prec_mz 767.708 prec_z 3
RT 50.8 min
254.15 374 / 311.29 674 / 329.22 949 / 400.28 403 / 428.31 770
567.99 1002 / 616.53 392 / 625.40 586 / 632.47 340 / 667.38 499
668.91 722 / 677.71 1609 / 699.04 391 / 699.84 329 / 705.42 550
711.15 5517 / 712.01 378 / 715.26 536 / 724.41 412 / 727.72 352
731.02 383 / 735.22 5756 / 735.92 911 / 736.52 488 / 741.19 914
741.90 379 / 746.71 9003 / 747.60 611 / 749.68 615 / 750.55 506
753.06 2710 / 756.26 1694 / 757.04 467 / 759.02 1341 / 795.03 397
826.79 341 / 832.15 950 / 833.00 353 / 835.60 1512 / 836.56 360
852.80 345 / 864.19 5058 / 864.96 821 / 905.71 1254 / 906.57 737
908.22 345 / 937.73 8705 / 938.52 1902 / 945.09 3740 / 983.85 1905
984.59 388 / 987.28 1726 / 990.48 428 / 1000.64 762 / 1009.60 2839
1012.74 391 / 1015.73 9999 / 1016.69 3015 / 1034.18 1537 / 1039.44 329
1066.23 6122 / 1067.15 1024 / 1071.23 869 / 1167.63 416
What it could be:
1. (cam)-LTGVFGHPVSDRENSM(ox)TAGPR (prob. 80%)
Ions assigned:
y19++ or b19++: 1015.73
y17++: 937.73
y20++: 1066.23
y7: 735.22
y20+++: 711.15
y16++: 864.19
y18++ or b18++: 987.28
y19+++ or b19+++: 677.71
y15++: 835.60
y10++: 567.99
y3 or b3: 329.22
b4: 428.31
y12++: 668.91
b11: 1167.63
y4: 400.28
b6: 632.47

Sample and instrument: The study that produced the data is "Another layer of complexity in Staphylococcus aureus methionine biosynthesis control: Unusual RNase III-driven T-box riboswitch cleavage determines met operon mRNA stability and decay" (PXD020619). The specimen is from Staphylococcus aureus subsp. aureus str. Newman. Sample details: strain: Newman; material: cells; medium: chemically defined medium without methionine; treatment: methionine addition after methionine deprivation; dose: 10 mM methionine; time: 60 min after methionine addition; method: Orbitrap Elite, label-free. The enzyme used for digestion was trypsin. How were the ions fragmented? By CID. Fragment tolerance: 0.5 m/z.